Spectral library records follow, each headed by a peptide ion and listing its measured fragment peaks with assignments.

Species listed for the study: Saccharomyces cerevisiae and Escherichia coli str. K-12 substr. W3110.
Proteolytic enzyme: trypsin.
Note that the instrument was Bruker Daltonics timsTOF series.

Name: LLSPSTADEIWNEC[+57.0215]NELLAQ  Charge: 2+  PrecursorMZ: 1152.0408
2304.172=100
1972.891=63 [b17]
1027.567=61
1859.798=58 [b16]
1027.525=57 [b10]
2085.971=46 [b18]
1955.882=27 [b17-NH3]
914.443=25 [b9]
1277.602=25
2157.005=23 [b19]
1140.666=20
1326.736=18
847.398=15 [y7]
2043.958=12
976.434=11 [y8]
2286.061=10
1059.457=10
977.945=10
1009.516=9 [b10-H2O]
2138.987=9 [b19-H2O]
1276.566=9 [y10]
331.197=9 [y3]
1328.647=9
1164.537=9
2068.938=8 [b18-NH3]
1090.482=7 [y9]
1259.572=7
599.333=7 [b6]
1214.622=6
1843.768=6
1213.603=6 [b11]
1772.778=6
785.400=6 [b8]
670.376=6 [b7]
1154.124=6
1061.989=6
728.339=5
1659.693=5
764.361=5
944.419=5
730.445=5
760.288=5
1926.859=4
830.380=4 [y7-NH3]
879.372=4
1944.889=4 [a17]
2116.100=4
965.436=4
444.282=4 [y4]
1389.630=4 [y11]
1100.507=4
1887.954=3
579.271=3
1144.111=3
946.374=3
992.522=3
1425.812=3
2181.933=3
416.217=3
908.401=3
773.806=3
916.413=3
1043.423=3
533.167=3 [internal-EC[+57.0215]NE]
647.213=3
1457.701=3 [b13 13C]
1135.019=3
314.213=3
950.457=3
833.298=3
899.890=3
1130.483=3
581.333=3 [b6-H2O]
687.385=2
1259.592=2
1113.480=2
541.299=2
687.361=2 [y6]
958.388=2
1456.685=2 [b13]
404.127=2
785.550=2
1227.560=2
1135.535=2
732.309=2
798.367=2
1001.543=2
1541.844=2
873.361=2
980.457=2
1091.508=2
318.148=2
532.320=2
986.981=2
761.363=2
921.414=2
930.456=2
812.347=2
676.148=2
865.887=2
Match confidence: 0.99

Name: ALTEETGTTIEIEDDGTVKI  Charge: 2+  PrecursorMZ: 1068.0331
2138.026=100
2117.039=28
1841.919=21
2119.009=14
975.972=11 [y18++]
803.374=11 [b8]
645.308=10 [b6]
999.496=9 [b10-H2O]
998.419=9
627.295=9 [b6-H2O]
1231.634=8 [y11]
886.411=8 [b9-H2O]
2099.018=8
903.422=8
989.513=8 [y9]
1139.600=7
1849.898=7 [y17]
1146.549=7 [b11]
747.378=7
2072.035=6
1017.502=6 [b10]
785.357=5 [b8-H2O]
632.359=4 [y6]
1120.561=4
703.331=4
260.200=4 [y2]
544.265=4 [b5]
671.392=4
877.432=4
1017.531=3
260.192=3
2074.679=3
1332.674=3 [y12]
1490.742=3 [y14]
403.234=3
1332.713=3
817.346=3
747.390=3 [y7]
517.329=3 [y5]
526.252=3 [b5-H2O]
684.315=3 [b7-H2O]
1591.789=3 [y15]
1921.850=3
1119.557=3
1051.477=2
1138.628=2
301.189=2
1045.947=2
873.835=2
862.433=2
916.784=2
921.472=2
518.196=2
643.822=2
609.294=2
976.459=2
573.247=2
642.817=2
726.361=2
921.353=2
1204.537=2
343.191=2
490.267=2
554.702=2
876.424=2 [y8]
397.207=2 [b4-H2O]
489.247=2
1033.506=2
1043.419=2
341.142=2
1428.464=2
897.844=2
1061.480=2
908.923=2
1051.942=2
1119.589=2
874.360=2
897.906=2
1072.066=2
764.388=2
814.423=2
1259.622=2 [b12]
491.254=2
532.215=2
896.744=2
905.874=2
918.888=2
1061.857=2
500.235=2
920.970=2
845.425=2
1261.630=2
908.437=2
797.803=2
832.757=2
1001.215=2
670.394=2
708.327=2
1042.099=1
771.776=1
Match confidence: 0.99

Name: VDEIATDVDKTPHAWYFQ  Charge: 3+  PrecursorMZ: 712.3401
1678.789=100 [b15]
1841.868=89 [b16]
2035.936=88 [y17]
1919.896=58
839.898=49 [b15++]
1492.729=41 [b14]
1791.858=39 [y15]
294.143=27 [y2]
948.435=26 [y7]
1987.929=26
344.143=25 [b3]
825.904=19
842.408=19
804.382=18 [y13++]
749.871=18
1774.848=17 [y15-NH3]
1775.828=17
731.346=17
1627.756=17
1952.959=17
907.442=16
1743.808=15
1663.791=14
1823.851=14 [b16-H2O]
1960.940=13
1547.740=13
1457.672=12
1795.863=12
1292.602=12 [y10]
512.229=11
1814.868=10
1927.907=9
744.338=9 [b7]
814.392=9
457.224=8 [b4]
726.328=8 [b7-H2O]
733.352=8
661.802=7
872.393=7
905.896=7
818.457=7
429.230=7 [a4]
1607.632=7
858.405=6
677.601=6
622.190=6
640.323=6
714.331=6 [y5]
830.885=6 [b15-H2O++]
502.702=6
599.958=6
847.898=6
974.912=6
668.655=6
432.736=6
502.211=6
795.856=6 [y13-NH3++]
612.305=6
617.301=6
531.784=5
654.347=5
766.848=5
670.576=5
1278.638=5
645.266=5
630.777=5
707.575=5
1036.503=5
767.361=5
838.359=5
370.105=5
669.337=5
525.749=5
1009.965=5 [y17-NH3++]
1010.483=5
1387.629=5
824.605=5
874.426=5
943.473=5
990.224=5
1172.573=5
462.758=4
693.320=4
497.217=4 [internal-WYF]
753.845=4 [y12++]
852.354=4
954.375=4
505.760=4
529.266=4
782.859=4
1433.692=4
330.166=4
372.153=4
516.228=4
519.279=4
588.312=4
597.295=4
639.826=4
713.976=4
753.372=4
Match confidence: 0.99

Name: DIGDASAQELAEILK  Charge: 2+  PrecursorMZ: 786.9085
1571.693=100
1572.834=58
1101.617=43 [y10]
1575.853=37
1014.582=34 [y9]
943.542=25 [y8]
1573.902=24
1558.859=23
1172.642=23 [y11]
777.353=20
1344.699=19 [y13]
1553.784=17
1573.661=16
686.442=15 [y6]
1018.507=14
559.242=13 [b6]
514.219=11
815.488=11 [y7]
1575.753=9
673.362=9
1327.693=9 [y13-NH3]
1117.563=9
728.421=8
472.203=8 [b5]
1555.681=8
926.520=8 [y8-NH3]
1457.779=8 [y14]
672.846=7 [y13++]
401.171=6 [b4]
600.299=6
1536.668=6
887.422=6
373.283=6 [y3]
1487.665=6
1249.556=6
755.397=5
1288.677=5
1383.612=5
502.327=5 [y4]
428.213=5
1008.422=5
654.844=5
1185.565=5
842.421=5
556.291=4
611.301=4
606.644=4
499.183=4
757.338=4
573.358=4 [y5]
716.307=4
888.365=4
331.123=4 [internal-GDAS]
1000.460=4 [b10]
616.874=4
426.197=4
415.211=4
778.970=4
456.250=4
509.307=4
885.384=4
538.299=4
782.484=4
780.465=3
736.316=3
652.331=3
764.370=3
499.225=3
599.286=3
612.259=3 [b7-H2O]
689.360=3
647.311=3
664.299=3
1198.589=3
286.097=3
143.081=3
488.251=3
756.561=3
772.341=3
472.309=3
201.123=3 [a2]
327.174=3
750.387=3
359.192=3
682.297=3
274.103=3 [internal-DAS]
341.194=3
565.204=3
638.813=3
684.372=3
743.310=3
455.197=3
527.316=3
890.436=3
582.294=3
769.959=3
857.460=3
770.327=3
346.155=3
556.330=3 [y5-NH3]
Match confidence: 0.99